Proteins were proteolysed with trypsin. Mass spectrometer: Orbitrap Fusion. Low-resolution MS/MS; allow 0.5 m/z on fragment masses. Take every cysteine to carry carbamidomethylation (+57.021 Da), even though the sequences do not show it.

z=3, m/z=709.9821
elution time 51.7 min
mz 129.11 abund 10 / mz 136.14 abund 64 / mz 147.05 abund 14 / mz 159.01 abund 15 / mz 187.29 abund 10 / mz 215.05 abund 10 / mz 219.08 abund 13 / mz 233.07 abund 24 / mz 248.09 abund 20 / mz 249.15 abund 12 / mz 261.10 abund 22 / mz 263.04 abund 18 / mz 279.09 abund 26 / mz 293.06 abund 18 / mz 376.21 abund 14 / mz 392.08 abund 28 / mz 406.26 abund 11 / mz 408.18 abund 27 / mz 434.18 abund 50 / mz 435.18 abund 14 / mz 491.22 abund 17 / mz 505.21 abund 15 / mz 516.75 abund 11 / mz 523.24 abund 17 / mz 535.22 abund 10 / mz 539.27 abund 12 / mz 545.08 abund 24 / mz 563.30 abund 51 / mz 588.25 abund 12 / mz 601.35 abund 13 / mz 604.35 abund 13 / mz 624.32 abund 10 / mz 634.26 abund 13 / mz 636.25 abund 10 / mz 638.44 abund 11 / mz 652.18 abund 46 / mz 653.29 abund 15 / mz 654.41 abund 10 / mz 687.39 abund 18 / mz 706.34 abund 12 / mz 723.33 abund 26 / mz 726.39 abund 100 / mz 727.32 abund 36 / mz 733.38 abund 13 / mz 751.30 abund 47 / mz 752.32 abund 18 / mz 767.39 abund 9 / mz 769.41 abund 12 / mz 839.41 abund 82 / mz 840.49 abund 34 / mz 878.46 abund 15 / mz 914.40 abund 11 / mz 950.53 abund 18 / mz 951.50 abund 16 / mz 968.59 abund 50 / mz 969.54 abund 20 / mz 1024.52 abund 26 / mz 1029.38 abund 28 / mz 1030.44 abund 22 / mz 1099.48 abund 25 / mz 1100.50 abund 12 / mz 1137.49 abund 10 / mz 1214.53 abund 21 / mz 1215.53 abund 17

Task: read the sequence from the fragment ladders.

The neutral mass of the precursor (m/z 709.9821, 3+) is 2126.924 Da.

y series, reading in from the C-terminus, initial value water plus a proton (19.018):
y1 147.05: +128.03 = K/Q
y2 248.09: +101.04 = T
y3 434.18: +186.09 = W
y4 563.30: +129.12 = E
y5 726.39: +163.09 = Y
y6 839.41: +113.02 = L/I
y7 968.59: +129.18 = E
y8 1099.48: +130.89 = M
y9 1214.53: +115.05 = D
Taking the last y ion from MH+ leaves 913.40 = residues not identified by this step

Starting from a proton (1.007), the b series reads from the N-terminus:
b2 261.10: +260.09 = possibly E + M, or F + L/I, or L/I + M(+15.99), or P + Y
b3 408.18: +147.08 = a mass that would fit F, or M(+15.99)
b4 523.24: +115.06 = D
b5 652.18: +128.94 = E
b6 751.30: +99.12 = V
b7 914.40: +163.10 = Y
b8 1029.38: +114.98 = D

Partial sequence: <260.09><147.08>DEVYDMELYEWT(K/Q). Any L could be I.

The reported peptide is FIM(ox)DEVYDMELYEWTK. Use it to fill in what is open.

FI accounts for the 260.09 gap (calc. 260.152).
M(ox) accounts for the 147.08 gap (calc. 147.035).
Total: 2126.922 Da calculated, 2126.924 Da from the precursor.

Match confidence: 99%
Explained peaks: 129.11 y1-H2O, 136.14 imm(Y), 147.05 y1, 159.01 imm(W), 233.07 a2, 248.09 y2, 261.10 b2, 408.18 b3, 434.18 y3, 435.18 y3 M+1, 505.21 b4-H2O, 523.24 b4, 563.30 y4, 634.26 b5-H2O, 636.25 b10-H2O++, 652.18 b5, 653.29 b5 M+1, 723.33 a6, 726.39 y5, 727.32 y5 M+1, 733.38 b6-H2O, 751.30 b6, 752.32 b6 M+1, 839.41 y6, 840.49 y6 M+1, 914.40 b7, 968.59 y7, 969.54 y7 M+1, 1029.38 b8, 1030.44 b8 M+1, 1099.48 y8, 1100.50 y8 M+1, 1214.53 y9, 1215.53 y9 M+1